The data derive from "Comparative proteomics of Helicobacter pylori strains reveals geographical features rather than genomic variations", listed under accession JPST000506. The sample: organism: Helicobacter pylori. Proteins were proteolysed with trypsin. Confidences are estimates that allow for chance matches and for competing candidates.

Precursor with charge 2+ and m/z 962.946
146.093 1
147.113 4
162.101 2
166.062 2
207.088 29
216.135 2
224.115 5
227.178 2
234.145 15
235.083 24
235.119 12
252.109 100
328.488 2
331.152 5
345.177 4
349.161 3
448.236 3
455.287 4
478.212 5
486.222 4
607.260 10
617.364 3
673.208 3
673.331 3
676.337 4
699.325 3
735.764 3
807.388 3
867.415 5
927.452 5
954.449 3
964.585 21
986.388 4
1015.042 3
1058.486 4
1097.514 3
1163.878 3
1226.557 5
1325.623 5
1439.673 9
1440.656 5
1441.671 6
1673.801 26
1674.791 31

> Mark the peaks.
147.11 = y1 +K; 234.15 = y2 +S; 478.21 = y4 +DE; 607.26 = y5 +E; 867.42 = y7 +FL; 1097.51 = y9 +VM; 1226.56 = y10 +E; 1325.62 = y11 +V; 1439.67 = y12 +N; 1673.80 = y14 +PH; 252.11 = b2 +HN; 349.16 = b3 +P; 486.22 = b4 +H; 699.33 = b6 +NV; 927.45 = b8 +EV; 1058.49 = b9 +M; 216.14 = y2-H2O; 345.18 = y3-H2O; 235.08 = b2-NH3; 331.15 = b3-H2O; 224.12 = a2; 954.45 = prec-NH3++; 235.12 = internal-PH; 448.24 = internal-PHNV; 676.34 = internal-PHNVEV; 1440.66 = y12 isotope; 1441.67 = y12 2nd isotope; 1674.79 = y14 isotope

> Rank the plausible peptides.
HNPHNVEVMFLEDESK, 99%

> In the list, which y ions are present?
y1, y2, y4, y5, y7, y9, y10, y11, y12 and y14.

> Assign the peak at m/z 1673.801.
The peak at m/z 1673.801 is the ion y14, which here means the last 14 residues (PHNVEVMFLEDESK), charge 1+.

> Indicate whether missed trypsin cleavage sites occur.
No.

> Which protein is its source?
HugZ family heme oxygenase (HG562_01845, A0AAE7TS34, Helicobacter pylori), residues 142 to 157.